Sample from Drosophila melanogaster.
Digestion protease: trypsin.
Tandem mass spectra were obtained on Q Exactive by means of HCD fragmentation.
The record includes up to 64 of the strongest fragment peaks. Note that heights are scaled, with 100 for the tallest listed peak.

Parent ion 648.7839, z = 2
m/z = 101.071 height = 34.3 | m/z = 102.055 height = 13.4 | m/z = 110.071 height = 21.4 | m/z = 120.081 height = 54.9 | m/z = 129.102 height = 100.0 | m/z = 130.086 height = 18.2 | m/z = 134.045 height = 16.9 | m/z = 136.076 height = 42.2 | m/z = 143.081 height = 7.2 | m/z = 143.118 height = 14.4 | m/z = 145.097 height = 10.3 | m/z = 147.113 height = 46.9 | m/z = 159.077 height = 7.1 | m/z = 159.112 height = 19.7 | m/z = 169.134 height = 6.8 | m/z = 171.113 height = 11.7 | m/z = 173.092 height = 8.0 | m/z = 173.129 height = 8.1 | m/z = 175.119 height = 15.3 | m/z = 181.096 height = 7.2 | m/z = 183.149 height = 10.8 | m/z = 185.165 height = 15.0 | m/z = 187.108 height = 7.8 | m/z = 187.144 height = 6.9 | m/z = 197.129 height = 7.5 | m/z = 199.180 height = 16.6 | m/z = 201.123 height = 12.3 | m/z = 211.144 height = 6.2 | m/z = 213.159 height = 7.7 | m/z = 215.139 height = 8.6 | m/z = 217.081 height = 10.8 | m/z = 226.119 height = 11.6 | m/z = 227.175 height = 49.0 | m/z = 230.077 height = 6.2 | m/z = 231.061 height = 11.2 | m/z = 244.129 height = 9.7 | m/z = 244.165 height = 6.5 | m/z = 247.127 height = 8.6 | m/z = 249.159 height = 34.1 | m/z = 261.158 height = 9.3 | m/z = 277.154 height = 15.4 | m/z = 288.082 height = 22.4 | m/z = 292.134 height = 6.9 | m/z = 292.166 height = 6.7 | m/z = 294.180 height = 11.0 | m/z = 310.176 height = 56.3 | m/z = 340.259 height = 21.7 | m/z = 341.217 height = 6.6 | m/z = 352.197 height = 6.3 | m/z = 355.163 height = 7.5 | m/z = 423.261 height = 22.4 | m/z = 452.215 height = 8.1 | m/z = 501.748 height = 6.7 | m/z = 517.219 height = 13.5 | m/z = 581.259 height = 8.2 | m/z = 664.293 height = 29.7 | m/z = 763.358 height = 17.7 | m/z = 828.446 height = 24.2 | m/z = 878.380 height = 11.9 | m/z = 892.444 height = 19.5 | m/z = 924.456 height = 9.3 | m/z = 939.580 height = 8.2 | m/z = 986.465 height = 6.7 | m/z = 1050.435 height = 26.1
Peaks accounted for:
y_1	134.045
y_2	247.127
b_2	244.129
b_5	517.219
b_6	664.293
b_7	763.358
b_8	878.380
b_10	1050.435
b_2-H2O	226.119
Imm-F	120.081
Peptide call: KDSADFVDDGLD [99%]
Precursor error: +1.2 ppm | Intensity explained: 18% | Bond coverage: 7 of 11 | Precursor neutral mass: 1295.553 Da | Order not shown by the fragments: K1-D2, S3-D5, D9-G10